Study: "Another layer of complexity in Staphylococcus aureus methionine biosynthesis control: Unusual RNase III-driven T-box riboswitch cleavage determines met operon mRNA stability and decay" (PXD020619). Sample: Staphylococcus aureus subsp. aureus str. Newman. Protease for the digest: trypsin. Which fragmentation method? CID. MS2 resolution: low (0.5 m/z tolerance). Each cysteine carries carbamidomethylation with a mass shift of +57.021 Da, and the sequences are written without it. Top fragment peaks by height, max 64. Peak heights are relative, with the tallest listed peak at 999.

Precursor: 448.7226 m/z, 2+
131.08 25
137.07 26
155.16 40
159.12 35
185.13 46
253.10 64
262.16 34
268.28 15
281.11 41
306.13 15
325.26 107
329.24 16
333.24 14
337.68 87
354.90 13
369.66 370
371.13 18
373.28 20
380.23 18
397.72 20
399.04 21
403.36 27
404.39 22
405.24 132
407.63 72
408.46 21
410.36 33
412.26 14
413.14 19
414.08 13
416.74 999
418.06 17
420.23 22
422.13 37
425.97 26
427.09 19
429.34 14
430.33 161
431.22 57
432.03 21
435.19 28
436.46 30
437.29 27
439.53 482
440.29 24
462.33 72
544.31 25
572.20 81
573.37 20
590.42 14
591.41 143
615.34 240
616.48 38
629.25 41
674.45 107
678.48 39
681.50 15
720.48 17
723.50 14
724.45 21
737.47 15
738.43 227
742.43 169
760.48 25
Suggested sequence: SAM(+15.99)EHGLK(+8.01)
Conf.: firm, 99%
PTMs: oxidation on M3 and a heavy SILAC label on K8
Theoretical neutral mass: 895.4313 Da
Precursor mass error: -0.7 ppm
Intensity explained: 43%
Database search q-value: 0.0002
Protein's organism: Staphylococcus aureus
Measured neutral mass: 895.431 Da
Order taken from the database: none
Fragment ions: 155.16 y1; 268.28 y2; 325.26 y3; 462.33 y4; 591.41 y5; 738.43 y6; 369.66 y6²⁺; 405.24 y7²⁺; 159.12 b2; 435.19 b4; 572.20 b5; 629.25 b6; 742.43 b7; 137.07 y1-H2O; 131.08 a2; 439.53 precursor-H2O²⁺